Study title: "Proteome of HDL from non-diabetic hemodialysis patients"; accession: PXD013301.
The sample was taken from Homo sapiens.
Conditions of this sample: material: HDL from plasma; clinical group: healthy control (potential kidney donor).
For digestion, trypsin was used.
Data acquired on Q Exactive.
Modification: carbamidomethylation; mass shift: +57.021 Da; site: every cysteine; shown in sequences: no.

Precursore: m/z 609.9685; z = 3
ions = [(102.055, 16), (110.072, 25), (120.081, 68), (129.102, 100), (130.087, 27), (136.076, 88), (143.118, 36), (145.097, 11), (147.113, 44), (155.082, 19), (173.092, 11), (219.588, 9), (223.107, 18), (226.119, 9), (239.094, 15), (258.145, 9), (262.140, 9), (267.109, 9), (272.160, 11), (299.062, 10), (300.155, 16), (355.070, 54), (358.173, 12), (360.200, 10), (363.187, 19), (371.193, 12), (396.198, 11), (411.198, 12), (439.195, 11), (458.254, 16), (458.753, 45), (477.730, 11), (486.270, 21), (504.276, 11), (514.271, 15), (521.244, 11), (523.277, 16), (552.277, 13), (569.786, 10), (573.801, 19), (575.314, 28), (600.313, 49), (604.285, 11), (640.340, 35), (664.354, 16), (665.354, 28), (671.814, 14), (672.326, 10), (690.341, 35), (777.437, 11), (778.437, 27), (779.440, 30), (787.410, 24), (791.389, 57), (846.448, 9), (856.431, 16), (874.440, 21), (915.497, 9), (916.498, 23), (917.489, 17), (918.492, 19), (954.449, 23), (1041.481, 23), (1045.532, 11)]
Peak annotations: 147.11: y1; 262.14: y2; 504.28: y4; 575.31: y5; 690.34: y6; 791.39: y7; 396.20: y7++; 954.45: y8; 477.73: y8++; 1041.48: y9; 521.24: y9++; 671.81: y12++; 486.27: b5; 640.34: b7; 787.41: b8; 874.44: b9; 569.79: b11++; 129.10: y1-H2O; 130.09: y1-NH3; 672.33: y6-H2O; 856.43: b9-H2O; 846.45: a9; 604.29: parent-NH3+++; 155.08: int. PG; 226.12: int. APG; 358.17: int. NKN[+0.9840]; 120.08: imm(F); 136.08: imm(Y)
Match: KTGQAPGFSYTDANKN[+0.9840]K (prob. 98%)
Modified residues: deamidation on N16 | Theoretical neutral mass: 1826.8799 Da | Mass error: +2.1 ppm | Intensity explained: 53% | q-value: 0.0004 | Organism: Bos taurus | Precursor neutral mass: 1826.884 Da | Residues the ladder does not order: K1-A5, P6-G7, N14-K15